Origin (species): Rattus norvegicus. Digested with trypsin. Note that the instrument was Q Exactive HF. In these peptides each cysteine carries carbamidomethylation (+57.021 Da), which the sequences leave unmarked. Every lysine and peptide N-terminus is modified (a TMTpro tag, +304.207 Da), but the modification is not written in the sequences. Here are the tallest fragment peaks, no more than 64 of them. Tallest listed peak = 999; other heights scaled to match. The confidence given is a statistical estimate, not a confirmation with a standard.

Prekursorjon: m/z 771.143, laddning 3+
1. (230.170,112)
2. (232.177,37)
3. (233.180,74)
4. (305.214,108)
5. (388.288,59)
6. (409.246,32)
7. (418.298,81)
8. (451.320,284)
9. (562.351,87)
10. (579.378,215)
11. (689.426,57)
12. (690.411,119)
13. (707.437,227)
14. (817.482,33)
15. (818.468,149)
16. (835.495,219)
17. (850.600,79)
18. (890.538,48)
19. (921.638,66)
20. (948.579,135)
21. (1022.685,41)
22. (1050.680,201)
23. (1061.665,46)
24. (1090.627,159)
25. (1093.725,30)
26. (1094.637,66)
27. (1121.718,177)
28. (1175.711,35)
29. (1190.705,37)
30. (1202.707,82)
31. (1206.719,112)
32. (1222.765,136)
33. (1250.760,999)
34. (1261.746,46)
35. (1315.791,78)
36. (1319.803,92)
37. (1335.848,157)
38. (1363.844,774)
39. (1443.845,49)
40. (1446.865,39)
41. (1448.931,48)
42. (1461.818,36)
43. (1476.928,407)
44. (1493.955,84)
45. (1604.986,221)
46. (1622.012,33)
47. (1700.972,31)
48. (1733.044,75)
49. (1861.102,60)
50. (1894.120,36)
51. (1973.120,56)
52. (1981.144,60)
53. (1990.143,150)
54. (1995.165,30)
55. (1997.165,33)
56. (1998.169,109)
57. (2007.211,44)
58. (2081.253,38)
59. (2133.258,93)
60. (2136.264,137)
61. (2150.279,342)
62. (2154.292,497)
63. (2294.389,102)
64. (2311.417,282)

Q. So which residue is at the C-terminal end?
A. K = lysine.

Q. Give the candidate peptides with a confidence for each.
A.
* LKAEAELLQQQK, high, 99%

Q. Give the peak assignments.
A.
- 305.214: tag ion
- 418.298: b1
- 451.320: y1
- 562.351: y2-NH3
- 579.378: y2
- 689.426: y3-H2O
- 690.411: y3-NH3
- 707.437: y3
- 817.482: y4-H2O
- 818.468: y4-NH3
- 835.495: y4
- 850.600: b2
- 921.638: b3
- 948.579: y5
- 1022.685: a4
- 1050.680: b4
- 1061.665: y6
- 1093.725: a5
- 1121.718: b5
- 1190.705: y7
- 1222.765: a6
- 1250.760: b6
- 1261.746: y8
- 1335.848: a7
- 1363.844: b7
- 1448.931: a8
- 1461.818: y10
- 1476.928: b8
- 1604.986: b9
- 1733.044: b10
- 1861.102: b11
- 1894.120: y11
- 2311.417: precursor

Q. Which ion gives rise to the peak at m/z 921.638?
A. m/z: 921.638 | Ion: b3 | Description: the first 3 residues (LKA), charge 1+

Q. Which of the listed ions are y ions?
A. y1, y2, y3, y4, y5, y6, y7, y8, y10 and y11.

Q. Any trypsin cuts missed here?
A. It contains 1, located after K2.

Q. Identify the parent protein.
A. Plectin (Plec, P30427), residues 2465 to 2476.